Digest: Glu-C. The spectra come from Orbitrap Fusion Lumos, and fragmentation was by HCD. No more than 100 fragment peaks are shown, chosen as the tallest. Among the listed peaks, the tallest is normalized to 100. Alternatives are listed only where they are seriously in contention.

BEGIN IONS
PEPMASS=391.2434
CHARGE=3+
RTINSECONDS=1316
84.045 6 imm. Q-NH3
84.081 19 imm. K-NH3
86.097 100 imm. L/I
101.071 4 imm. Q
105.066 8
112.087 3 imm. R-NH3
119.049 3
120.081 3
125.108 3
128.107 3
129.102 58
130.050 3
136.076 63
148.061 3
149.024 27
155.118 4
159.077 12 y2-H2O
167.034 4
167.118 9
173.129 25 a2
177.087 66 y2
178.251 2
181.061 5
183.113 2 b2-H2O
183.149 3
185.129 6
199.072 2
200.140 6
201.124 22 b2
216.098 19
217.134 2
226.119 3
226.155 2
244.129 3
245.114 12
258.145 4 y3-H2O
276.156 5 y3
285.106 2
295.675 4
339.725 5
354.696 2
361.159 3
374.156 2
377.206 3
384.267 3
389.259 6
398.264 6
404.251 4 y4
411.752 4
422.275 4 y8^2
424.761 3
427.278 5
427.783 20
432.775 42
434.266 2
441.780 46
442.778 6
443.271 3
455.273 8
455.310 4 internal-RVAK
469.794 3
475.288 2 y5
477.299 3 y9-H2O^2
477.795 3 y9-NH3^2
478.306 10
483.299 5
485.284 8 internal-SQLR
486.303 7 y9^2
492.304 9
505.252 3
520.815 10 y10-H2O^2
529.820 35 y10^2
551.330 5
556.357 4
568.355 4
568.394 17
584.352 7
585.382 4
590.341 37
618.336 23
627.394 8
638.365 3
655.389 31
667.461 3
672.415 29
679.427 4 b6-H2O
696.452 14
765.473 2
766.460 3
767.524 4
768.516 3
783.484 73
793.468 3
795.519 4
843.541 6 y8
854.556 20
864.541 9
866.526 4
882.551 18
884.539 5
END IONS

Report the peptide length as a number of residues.
It has 11 residues.

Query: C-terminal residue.
G, that is, glycine.

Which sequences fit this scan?
LSQLRVAKVTG
Probability: 0.99

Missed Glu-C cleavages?
The peptide contains none.